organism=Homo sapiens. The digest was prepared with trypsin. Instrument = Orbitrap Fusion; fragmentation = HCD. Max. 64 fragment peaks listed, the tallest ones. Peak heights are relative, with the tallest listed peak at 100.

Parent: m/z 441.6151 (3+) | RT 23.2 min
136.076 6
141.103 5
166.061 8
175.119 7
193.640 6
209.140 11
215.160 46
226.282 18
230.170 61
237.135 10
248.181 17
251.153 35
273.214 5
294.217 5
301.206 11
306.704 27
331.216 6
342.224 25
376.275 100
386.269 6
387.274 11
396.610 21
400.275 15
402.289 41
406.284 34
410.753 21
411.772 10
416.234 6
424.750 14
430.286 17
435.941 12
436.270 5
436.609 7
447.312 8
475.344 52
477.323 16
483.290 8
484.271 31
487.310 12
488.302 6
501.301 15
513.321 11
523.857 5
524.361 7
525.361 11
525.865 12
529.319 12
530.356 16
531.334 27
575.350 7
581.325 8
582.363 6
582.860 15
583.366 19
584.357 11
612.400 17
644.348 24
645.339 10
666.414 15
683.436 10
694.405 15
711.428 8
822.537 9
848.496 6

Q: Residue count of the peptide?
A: It has 7 residues.

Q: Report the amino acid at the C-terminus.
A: Lysine [K].

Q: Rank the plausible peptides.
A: (tmt)-RDPLHVK(tmt)
Assignment confidence: 99%

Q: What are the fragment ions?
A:
b1++: 193.640
intact tag: 230.170
b2++: 251.153
y3++: 306.704
y1: 376.275
b1: 386.269
y5++: 411.772
b5-NH3++: 416.234
b5++: 424.750
precursor-NH3+++: 435.941
y2: 475.344
b2-H2O: 483.290
b2-NH3: 484.271
b2: 501.301
b3-NH3: 581.325
y3: 612.400
a4: 683.436
b4-NH3: 694.405
b4: 711.428
y5: 822.537
b5: 848.496

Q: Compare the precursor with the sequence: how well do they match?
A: m/z calculated: 441.6151. Resulting error: -0.1 ppm.